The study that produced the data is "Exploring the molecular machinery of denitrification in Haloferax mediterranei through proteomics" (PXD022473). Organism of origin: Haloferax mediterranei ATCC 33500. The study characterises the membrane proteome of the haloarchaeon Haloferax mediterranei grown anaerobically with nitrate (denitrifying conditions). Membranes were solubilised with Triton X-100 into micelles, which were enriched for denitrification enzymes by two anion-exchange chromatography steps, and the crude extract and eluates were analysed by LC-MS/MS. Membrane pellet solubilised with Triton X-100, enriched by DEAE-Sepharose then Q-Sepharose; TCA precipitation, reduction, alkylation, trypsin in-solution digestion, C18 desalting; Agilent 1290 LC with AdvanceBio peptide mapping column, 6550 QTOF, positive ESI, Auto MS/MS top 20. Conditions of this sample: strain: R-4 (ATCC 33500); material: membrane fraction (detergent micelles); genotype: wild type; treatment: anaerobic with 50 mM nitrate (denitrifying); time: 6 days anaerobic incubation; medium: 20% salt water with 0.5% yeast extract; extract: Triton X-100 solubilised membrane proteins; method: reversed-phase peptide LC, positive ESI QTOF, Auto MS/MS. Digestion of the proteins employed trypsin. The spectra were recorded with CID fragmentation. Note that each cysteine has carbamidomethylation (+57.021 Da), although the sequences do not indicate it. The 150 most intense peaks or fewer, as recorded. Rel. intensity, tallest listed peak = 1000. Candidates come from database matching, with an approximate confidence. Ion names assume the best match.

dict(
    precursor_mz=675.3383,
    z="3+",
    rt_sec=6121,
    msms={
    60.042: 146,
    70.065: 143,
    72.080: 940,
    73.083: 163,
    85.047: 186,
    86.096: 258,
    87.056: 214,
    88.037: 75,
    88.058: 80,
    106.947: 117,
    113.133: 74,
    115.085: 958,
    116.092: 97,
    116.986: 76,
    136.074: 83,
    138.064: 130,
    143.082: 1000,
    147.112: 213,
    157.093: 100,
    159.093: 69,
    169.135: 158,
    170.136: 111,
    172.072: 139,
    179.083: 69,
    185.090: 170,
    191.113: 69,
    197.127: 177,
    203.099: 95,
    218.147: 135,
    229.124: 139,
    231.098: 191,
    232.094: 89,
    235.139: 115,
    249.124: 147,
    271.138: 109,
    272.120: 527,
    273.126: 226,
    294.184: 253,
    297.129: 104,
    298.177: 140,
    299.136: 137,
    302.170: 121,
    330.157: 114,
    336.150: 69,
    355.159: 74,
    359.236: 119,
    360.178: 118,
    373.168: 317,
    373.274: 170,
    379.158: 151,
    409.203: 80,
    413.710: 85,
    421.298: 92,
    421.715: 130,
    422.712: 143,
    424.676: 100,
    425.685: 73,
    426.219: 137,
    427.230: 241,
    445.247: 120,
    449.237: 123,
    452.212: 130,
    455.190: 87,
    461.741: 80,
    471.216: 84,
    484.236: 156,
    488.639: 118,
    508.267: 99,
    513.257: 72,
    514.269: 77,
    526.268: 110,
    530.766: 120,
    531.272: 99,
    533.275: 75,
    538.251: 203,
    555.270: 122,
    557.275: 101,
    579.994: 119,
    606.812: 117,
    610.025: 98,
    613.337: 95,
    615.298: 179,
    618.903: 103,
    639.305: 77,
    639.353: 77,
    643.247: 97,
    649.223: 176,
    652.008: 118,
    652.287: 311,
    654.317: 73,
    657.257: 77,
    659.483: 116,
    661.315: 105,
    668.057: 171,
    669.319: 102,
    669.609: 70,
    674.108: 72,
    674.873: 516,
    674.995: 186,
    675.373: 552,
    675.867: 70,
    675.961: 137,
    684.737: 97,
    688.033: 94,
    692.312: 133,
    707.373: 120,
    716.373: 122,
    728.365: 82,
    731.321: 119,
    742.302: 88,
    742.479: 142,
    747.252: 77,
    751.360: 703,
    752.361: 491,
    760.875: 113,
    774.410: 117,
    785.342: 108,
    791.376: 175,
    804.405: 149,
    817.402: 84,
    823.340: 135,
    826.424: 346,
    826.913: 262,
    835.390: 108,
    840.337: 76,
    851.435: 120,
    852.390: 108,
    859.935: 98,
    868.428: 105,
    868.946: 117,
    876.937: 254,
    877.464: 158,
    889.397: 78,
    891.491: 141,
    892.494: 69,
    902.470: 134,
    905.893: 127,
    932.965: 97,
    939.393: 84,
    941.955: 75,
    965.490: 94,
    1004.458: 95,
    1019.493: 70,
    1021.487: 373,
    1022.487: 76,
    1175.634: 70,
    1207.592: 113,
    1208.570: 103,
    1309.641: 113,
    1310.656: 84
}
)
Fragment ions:
y1 +K: 147.112
y2 +F: 294.184
y4 +DE: 538.251
y5 +N: 652.287
y6 +V: 751.360
y9 +GNV: 1021.487
y11 +SV: 1207.592
y13 2+ +FT: 728.365
y15 2+ +PV: 826.424
y16 2+ +T: 876.937
b1 +[Carbamyl]-V: 143.082
b2 +E: 272.120
b3 +T: 373.168
b6 +PVF: 716.373
b7 +T: 817.402
y9-NH3: 1004.458
y16-NH3 2+: 868.428
y17-NH3 2+: 932.965
b3-H2O: 355.159
b4-H2O: 452.212
a1: 115.085
precursor-H2O 3+: 669.319
internal PV-CO: 169.135
internal GN: 172.072
internal PV: 197.127
internal ET: 231.098
internal FT: 249.124
internal VGN: 271.138
internal TPV: 298.177
internal NVVN: 427.230
immonium P: 70.065
immonium V: 72.080
immonium N: 87.056
immonium V 13C: 73.083
b2 13C: 273.126
y6 13C: 752.361
y9 13C: 1022.487
Potential peptides:
  [Carbamyl]-VETPVFTSVGNVVNDEFK (highly likely)
PTMs: carbamylation on the N-terminus
Calculated monoisotopic mass: 2022.9898 Da
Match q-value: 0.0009
Protein: ABC transporter (HFX_1477, I3R4M5)
Taxon: Haloferax mediterranei
Stretches of unproven order: P4-V5, S8-V9, G10-V12, D15-E16